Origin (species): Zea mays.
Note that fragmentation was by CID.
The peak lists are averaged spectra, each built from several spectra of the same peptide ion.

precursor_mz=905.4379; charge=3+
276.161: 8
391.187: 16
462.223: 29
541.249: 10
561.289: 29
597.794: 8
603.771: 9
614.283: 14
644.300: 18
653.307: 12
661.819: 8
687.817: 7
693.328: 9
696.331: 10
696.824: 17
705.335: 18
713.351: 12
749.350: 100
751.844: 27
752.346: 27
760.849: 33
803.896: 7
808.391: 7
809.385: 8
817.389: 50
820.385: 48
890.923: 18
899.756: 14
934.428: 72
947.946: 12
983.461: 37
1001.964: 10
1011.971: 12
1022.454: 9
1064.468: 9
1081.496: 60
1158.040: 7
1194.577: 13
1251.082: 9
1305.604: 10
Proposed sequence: NVWDVVGHDPSVSQLFNAGMVADTR (almost certain)
Mods: none
Elemental formula: C118H180N34O38S
Residues whose order the peaks leave open: N1-V2, D4-V5, G7-D9, P10-S11, T24-R25
Labelled peaks: y2 (276.161), y3 (391.187), y4 (462.223), y5 (561.289), y7 (749.350), y8 (820.385), y9 (934.428), y10 (1081.496), y10²⁺ (541.249), y11 (1194.577), y11²⁺ (597.794), y12²⁺ (661.819), y13²⁺ (705.335), y22²⁺ (1158.040), y23²⁺ (1251.082), b5 (614.283), b6 (713.351), b9 (1022.454), b11²⁺ (603.771), b12 (1305.604), b12²⁺ (653.307), b13²⁺ (696.824), b14²⁺ (760.849), b15²⁺ (817.389), b16²⁺ (890.923), b17²⁺ (947.946), b18²⁺ (983.461), b19²⁺ (1011.971), y10-NH3 (1064.468), b6-NH3 (696.331), b12-H2O²⁺ (644.300), b13-H2O²⁺ (687.817), b14-H2O²⁺ (751.844), b15-H2O²⁺ (808.391), parent-NH3³⁺ (899.756), b14-H2O²⁺ isotope (752.346)